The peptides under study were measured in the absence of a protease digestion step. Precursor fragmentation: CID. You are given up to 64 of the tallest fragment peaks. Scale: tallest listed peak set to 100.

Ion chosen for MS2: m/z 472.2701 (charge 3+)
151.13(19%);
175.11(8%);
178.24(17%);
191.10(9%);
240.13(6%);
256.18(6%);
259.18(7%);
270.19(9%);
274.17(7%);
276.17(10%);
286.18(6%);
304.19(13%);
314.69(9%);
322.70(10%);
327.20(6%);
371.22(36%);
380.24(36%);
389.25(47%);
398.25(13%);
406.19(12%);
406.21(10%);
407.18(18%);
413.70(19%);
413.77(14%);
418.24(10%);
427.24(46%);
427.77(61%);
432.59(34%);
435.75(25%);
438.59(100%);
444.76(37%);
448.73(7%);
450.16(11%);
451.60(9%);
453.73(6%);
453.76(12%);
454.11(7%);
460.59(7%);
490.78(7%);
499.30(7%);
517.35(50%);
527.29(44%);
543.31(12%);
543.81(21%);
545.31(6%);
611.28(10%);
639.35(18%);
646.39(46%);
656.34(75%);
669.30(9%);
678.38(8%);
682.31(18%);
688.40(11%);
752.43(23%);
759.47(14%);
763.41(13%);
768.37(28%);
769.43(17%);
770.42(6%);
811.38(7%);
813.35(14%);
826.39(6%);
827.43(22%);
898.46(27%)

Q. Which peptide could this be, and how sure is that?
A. RLQEELEKLRT
Chance of being right: 99%

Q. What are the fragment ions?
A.
y2+: 276.17
y3+: 389.25
y4+: 517.35
y4++: 259.18
y5+: 646.39
y6+: 759.47
y6++: 380.24
y7++: 444.76
b2+: 270.19
b3+: 398.25
b4+: 527.29
b5+: 656.34
b7+: 898.46
y5-H2O++: 314.69
y7-H2O++: 435.75
a4+: 499.30

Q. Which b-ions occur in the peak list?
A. b2, b3, b4, b5 and b7.

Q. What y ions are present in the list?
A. y2, y3, y4, y5, y6 and y7.

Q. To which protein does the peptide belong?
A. Ribosome-binding protein 1 (RRBP1, Q9P2E9), residues 1324 to 1334.